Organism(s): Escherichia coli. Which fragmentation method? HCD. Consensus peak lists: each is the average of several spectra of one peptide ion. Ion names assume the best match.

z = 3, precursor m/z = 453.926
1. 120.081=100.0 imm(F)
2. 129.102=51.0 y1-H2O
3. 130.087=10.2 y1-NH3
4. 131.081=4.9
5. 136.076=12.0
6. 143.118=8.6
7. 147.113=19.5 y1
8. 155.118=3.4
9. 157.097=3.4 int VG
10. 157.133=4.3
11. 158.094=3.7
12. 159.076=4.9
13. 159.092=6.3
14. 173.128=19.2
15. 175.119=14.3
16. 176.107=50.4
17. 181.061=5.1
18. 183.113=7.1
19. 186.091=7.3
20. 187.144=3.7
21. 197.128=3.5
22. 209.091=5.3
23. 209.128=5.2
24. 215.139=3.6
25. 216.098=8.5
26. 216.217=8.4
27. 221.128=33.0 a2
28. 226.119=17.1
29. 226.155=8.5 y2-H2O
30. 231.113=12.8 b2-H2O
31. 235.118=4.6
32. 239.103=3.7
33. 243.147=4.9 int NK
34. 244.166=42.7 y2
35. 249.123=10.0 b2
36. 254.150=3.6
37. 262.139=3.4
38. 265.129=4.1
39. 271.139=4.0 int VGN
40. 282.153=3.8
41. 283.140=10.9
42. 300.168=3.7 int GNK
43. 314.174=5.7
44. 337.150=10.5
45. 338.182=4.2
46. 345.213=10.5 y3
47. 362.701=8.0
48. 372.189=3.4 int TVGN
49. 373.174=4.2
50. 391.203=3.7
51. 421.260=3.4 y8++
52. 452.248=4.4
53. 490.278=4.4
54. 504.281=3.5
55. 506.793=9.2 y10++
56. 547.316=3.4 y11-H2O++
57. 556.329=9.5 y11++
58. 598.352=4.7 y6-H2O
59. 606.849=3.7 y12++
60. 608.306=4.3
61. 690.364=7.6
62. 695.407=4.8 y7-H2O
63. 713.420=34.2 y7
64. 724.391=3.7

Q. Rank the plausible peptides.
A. FTVGNKPTAVTPK [99%]

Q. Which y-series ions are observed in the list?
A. y1, y2, y3, y7, y8, y10, y11 and y12.

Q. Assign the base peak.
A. m/z: 120.081 | Ion: imm(F) | Description: the immonium ion of phenylalanine

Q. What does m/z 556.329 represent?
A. At m/z 556.329 the ion is y11++, which denotes the last 11 residues (VGNKPTAVTPK), charge 2+.

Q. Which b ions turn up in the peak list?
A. b2.